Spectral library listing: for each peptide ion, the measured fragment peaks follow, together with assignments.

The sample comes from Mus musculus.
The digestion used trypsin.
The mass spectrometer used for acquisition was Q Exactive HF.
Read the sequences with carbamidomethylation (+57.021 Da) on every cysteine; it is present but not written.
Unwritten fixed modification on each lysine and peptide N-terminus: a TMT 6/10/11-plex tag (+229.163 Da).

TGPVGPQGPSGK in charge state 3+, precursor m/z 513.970
101.071 6 immonium Q
110.072 7
115.087 28
155.082 33 int. GP
157.097 9 int. VG
167.082 2 int. PS-H2O
172.108 16
173.150 5
175.119 5
175.156 5
176.160 6
185.092 2 int. PS
186.153 2
188.160 5
198.124 4 int. PQ-CO
226.119 20 int. PQ
229.167 2
230.171 57 whole tag
238.118 2
243.150 5
248.103 4
265.130 2
266.114 2
283.140 12 int. GPQ
287.192 4
303.224 7 a1
309.195 7 y4²⁺
323.135 2
331.218 18 b1
360.245 2 a2
370.229 2 b2-H2O
376.276 19 y1
387.239 2
388.240 73 b2
432.294 1
433.298 49 y2
441.266 4
441.747 2 y7-NH3²⁺
457.297 2 a3
462.264 1
485.293 14 b3
502.319 5 y3-H2O
519.327 2
520.330 66 y3
530.315 8
555.362 2
556.367 84 a4
583.361 2
584.362 59 b4
597.394 5
613.389 10 a5
617.383 48 y4
640.380 2
641.383 100 b5
656.393 2 y5-H2O
674.405 45 y5
737.453 2
755.464 7
785.438 15 y6-NH3
838.500 5 a7
866.494 8 b7
868.475 2
869.475 4
923.516 2 b8
Probability: 0.99

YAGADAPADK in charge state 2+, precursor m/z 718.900
110.072 2
120.081 3
136.076 1 immonium Y
143.082 1
171.077 3
173.150 5
175.119 6
175.156 3
176.160 5
186.153 5
188.160 8
229.167 4
230.171 100 whole tag
244.093 2 int. GAD
248.181 1
273.213 1
284.125 3 int. DAP
290.147 2
313.244 1
315.130 1 int. AGAD
365.239 18 a1
372.245 1
375.273 1
376.276 43 y1
393.234 24 b1
433.298 1
436.277 4 a2
450.255 3
464.271 10 b2
477.325 3
491.303 6 y2
501.267 2
502.269 2
505.274 1
509.292 2
512.304 4
521.293 9 b3
537.286 2
555.298 6
562.340 3 y3
564.335 4 a4
573.305 1
592.330 5 b4
615.351 2
635.372 1
643.345 3
659.394 21 y4
675.425 3
707.358 41 b5
730.432 19 y5
750.400 2 a6
778.396 9 b6
813.414 1
845.459 3 y6
871.423 2
875.449 1 b7
916.490 1 y7
973.517 4 y8
1044.555 3 y9
1061.513 5 b9
1278.660 2
1279.656 5
1281.664 3
1282.666 4
Probability: 0.90

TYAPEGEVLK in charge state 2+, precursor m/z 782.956
110.072 8
120.081 2
136.076 4 immonium Y
173.150 9
175.119 5
175.156 8
176.160 8
186.153 6
188.160 11
199.108 4 int. PE-CO
227.103 9 int. PE
229.167 4
230.170 100 whole tag
248.181 7
259.197 2
284.124 6 int. PEG
287.192 10
303.223 18 a1
313.207 4
330.236 2
331.218 43 b1
344.213 6
376.276 47 y1
385.172 3
413.167 14 int. PEGE
422.260 3
450.256 5
457.295 2
466.287 18 a2
476.271 6 b2-H2O
484.204 2
484.241 3
489.360 24 y2
493.300 2
494.282 52 b2
512.236 7 int. PEGEV
537.325 15 a3
564.314 3
565.319 39 b3
576.392 2
588.429 13 y3
597.326 3
624.346 4
685.409 6
717.471 3 y4
763.424 3 a5
773.955 2 p-H2O²⁺
774.501 11 y5
791.414 7 b5
843.465 3
844.467 3
846.472 3
848.436 4 b6
903.537 4 y6
949.483 5 a7
977.479 14 b7
1000.589 28 y7
1071.626 6 y8
1076.548 6 b8
1189.630 3 b9
1234.686 4 y9
1406.773 2
1407.776 5
1410.788 5
Probability: 0.99

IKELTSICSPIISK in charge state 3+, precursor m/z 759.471
120.081 34
183.149 16
211.144 9
230.077 12
230.170 82 whole tag
280.220 9
287.099 7
294.218 14
315.260 9 a1
329.755 23
343.255 16 b1
343.752 36
376.276 22 y1
386.297 19
400.295 51
415.282 15 b3²⁺
428.805 10
429.301 6
436.821 15
441.813 11
450.818 93
456.339 8
463.308 45 y2
471.824 9 b4²⁺
472.340 32
477.332 16
486.337 100
513.362 6
522.348 18 b5²⁺
545.874 34
551.866 11
555.408 6
556.858 12 b6-H2O²⁺
559.434 7
559.871 36
565.864 34 b6²⁺
576.393 41 y3
587.429 38
602.895 7
608.410 11
616.893 43
622.406 9 b7²⁺
638.414 7
654.475 6
656.918 10
658.503 7
665.895 17
674.406 96
686.498 26
688.423 9
689.477 10 y4
694.404 11
702.421 8 b8²⁺
702.918 35
736.936 7 b9-H2O²⁺
786.530 24 y5
799.583 22
829.556 6 b3
873.560 9 y6
900.630 21
943.673 7
971.667 20
1130.723 7 b6
1347.808 6
Probability: 0.99

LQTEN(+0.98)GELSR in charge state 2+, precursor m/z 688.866
101.071 3 immonium Q
102.055 7 immonium E
110.072 5
112.087 7 immonium R-NH3
115.087 4
116.071 6
158.093 12 y1-NH3
173.150 6
175.119 33 y1
175.157 3
176.160 6
186.153 5
187.071 4 int. GE
188.160 10
201.123 3 int. LS
202.119 3
230.170 100 whole tag
245.124 9 y2-NH3
248.181 3
262.152 4 y2
273.213 6
301.207 3
302.099 4 int. EN(+0.98)G
315.259 12 a1
337.734 3
343.254 16 b1
345.197 5
358.208 4 y3-NH3
364.693 3
375.235 12 y3
376.276 10
442.785 2
471.313 12 b2
473.329 3
491.308 3
503.266 6
543.286 3 y5-H2O
545.820 2
561.299 47 y5
572.360 6 b3
574.302 3
587.428 2
624.382 3
631.326 9
676.326 6 y6
679.862 3 p-H2O²⁺
701.405 6 b4
816.432 12 b5
873.453 11 b6
875.474 11
891.441 3
906.418 6 y8
962.479 3
974.500 9 a7
1002.496 15 b7
1016.464 3 y9-H2O
1017.451 4 y9-NH3
1034.472 5 y9
1147.560 4
1201.581 3
1202.575 4
1218.596 5
1219.600 16
1222.608 12
Probability: 0.99